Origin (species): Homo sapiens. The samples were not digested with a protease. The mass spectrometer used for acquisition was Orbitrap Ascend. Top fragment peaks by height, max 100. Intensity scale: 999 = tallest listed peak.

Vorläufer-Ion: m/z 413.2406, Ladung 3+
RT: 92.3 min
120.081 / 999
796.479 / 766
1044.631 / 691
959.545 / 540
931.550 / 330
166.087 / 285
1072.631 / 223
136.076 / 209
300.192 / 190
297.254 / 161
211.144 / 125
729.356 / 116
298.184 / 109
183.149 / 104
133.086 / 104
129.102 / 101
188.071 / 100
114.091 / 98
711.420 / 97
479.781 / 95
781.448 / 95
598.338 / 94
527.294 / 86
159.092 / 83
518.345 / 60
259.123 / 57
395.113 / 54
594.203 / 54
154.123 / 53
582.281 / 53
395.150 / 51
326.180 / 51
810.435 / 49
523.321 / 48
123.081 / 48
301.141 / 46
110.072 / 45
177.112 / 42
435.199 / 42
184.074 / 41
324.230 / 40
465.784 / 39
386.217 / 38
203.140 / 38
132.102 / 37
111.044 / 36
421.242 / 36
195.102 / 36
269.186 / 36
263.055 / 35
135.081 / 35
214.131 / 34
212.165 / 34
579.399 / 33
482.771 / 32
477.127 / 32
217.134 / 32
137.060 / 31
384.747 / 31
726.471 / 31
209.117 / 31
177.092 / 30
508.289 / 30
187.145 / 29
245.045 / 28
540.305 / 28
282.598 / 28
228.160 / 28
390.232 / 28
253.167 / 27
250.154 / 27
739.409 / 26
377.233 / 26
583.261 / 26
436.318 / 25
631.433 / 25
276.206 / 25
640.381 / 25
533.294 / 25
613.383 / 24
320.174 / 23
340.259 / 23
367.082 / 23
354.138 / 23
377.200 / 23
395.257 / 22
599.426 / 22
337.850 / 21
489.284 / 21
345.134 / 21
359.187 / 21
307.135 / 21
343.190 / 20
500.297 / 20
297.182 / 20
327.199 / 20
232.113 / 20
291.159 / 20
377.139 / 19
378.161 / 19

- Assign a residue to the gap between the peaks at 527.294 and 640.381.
  The residue mass of leucine or isoleucine (L/I) is 113.084, which matches the gap of 113.087.

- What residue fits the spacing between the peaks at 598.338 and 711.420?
  Subtraction gives 113.082, which matches the residue mass of leucine or isoleucine (L/I) (113.084).

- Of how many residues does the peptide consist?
  Length: 10 residues.

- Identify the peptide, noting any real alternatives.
  GRAEIIRYIF - 0.99

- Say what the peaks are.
  166.09 -> y1, 598.34 -> y4, 711.42 -> y5, 214.13 -> b2, 527.29 -> b5, 640.38 -> b6, 796.48 -> b7, 959.55 -> b8, 1072.63 -> b9, 291.16 -> y4-NH3^2, 390.23 -> b7-NH3^2, 931.55 -> a8, 1044.63 -> a9, 320.17 -> internal-RY, 120.08 -> imm(F), 136.08 -> imm(Y)